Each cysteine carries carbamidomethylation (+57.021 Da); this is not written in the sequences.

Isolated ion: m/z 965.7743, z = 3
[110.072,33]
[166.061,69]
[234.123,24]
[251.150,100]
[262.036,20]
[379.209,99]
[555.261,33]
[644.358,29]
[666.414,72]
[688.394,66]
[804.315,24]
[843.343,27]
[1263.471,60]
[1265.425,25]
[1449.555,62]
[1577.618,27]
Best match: IHQIGPGM[+15.9949]VQQIQSVCMECQGHGER
How sure: 90%
Next best: none
Formula: C117H191N39O39S4; Mass error: -1.2 ppm; Bonds covered: 7 of 24; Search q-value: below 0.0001; Source protein: DnaJ homolog subfamily A member 1 (DNAJA1, P31689); Position in protein: 162-186; Species: Homo sapiens
Peaks accounted for: 555.261 = y5 | 843.343 = y7 | 1263.471 = y10 | 1449.555 = y12 | 1577.618 = y13 | 251.150 = b2 | 379.209 = b3 | 110.072 = imm(H)

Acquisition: Sample source (organism): Homo sapiens. Recorded for this sample: strain: HepG2; material: cells; genotype: FLAG-tagged Fam20C overexpression; extract: anti-FLAG immunoprecipitation, in-gel digest. Proteins were subjected to digestion with trypsin. Instrument: Q Exactive; fragmentation: HCD.